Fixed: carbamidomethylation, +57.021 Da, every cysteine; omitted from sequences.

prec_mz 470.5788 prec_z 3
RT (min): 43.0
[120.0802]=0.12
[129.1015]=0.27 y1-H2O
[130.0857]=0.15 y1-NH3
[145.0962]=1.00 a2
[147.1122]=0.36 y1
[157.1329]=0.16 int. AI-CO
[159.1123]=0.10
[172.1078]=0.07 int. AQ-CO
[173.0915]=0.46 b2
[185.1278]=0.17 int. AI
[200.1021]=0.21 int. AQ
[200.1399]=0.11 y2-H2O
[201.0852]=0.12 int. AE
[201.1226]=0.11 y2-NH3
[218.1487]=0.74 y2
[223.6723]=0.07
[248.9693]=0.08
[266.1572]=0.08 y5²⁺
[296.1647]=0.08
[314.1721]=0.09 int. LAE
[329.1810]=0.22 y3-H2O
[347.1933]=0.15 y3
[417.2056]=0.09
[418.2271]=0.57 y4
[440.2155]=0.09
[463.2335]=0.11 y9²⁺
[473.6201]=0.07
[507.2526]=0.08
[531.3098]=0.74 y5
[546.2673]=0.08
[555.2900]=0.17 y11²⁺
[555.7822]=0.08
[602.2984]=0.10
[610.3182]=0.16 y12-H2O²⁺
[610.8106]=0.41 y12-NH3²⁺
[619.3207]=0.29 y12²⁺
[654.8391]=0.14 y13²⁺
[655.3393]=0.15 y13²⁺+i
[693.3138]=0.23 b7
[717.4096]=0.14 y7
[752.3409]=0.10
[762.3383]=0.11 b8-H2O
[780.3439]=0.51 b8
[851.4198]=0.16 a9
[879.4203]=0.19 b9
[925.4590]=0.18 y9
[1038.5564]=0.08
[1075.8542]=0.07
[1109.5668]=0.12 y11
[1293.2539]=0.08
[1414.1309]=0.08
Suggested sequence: TAQAIADSVLAEAK plus a sodium ion in place of a proton (+21.982 Da), site not determined
Conf.: 90%
Species: Caenorhabditis elegans
Observed mass: 1408.715 Da

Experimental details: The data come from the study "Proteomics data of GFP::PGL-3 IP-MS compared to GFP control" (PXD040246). Organism(s): Caenorhabditis elegans. The sample: material: embryos; treatment: heat stress (26 °C); extract: GFP-Trap immunoprecipitation. The digest was prepared with trypsin. The spectra come from Orbitrap Exploris 480, and fragmentation was by HCD.